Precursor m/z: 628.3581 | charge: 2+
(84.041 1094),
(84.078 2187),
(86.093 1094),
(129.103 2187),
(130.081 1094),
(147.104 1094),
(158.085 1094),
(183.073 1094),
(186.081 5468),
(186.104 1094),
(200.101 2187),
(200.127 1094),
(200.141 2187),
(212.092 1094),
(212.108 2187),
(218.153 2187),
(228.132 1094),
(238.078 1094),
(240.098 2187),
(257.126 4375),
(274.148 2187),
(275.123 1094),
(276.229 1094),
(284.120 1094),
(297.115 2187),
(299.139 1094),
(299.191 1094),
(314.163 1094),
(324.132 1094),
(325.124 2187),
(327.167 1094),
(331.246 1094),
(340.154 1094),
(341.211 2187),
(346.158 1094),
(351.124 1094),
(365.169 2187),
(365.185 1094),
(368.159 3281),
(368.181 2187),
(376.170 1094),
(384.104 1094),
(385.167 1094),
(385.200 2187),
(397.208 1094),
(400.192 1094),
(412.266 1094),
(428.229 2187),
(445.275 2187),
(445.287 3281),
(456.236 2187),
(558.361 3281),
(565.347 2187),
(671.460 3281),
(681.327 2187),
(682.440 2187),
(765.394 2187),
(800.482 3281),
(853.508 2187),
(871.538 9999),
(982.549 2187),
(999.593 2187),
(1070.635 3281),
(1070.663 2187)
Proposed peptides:
#1 ANAQAEILNLAK, confident, 99%
Modified residues: none
Elemental formula: C54H94N16O18
Monoisotopic mass: 1254.6932 Da
Intensity explained: 40%
Bonds covered: 8 of 11
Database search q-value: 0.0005
Order not shown by the fragments: A1-N2, N9-L10, A11-K12
Identified fragments: {"y1-18": 129.103, "y2-18": 200.141, "y2": 218.153, "b3-17": 240.098, "b3": 257.126, "b4-17": 368.159, "y4": 445.275, "y5": 558.361, "y6": 671.460, "b7-17": 681.327, "y7": 800.482, "y8-18": 853.508, "y8": 871.538, "y9-17": 982.549, "y9": 999.593, "y10": 1070.635}

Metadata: Conditions of this sample: organism: Helicobacter pylori. The protein sample was treated with trypsin for digestion.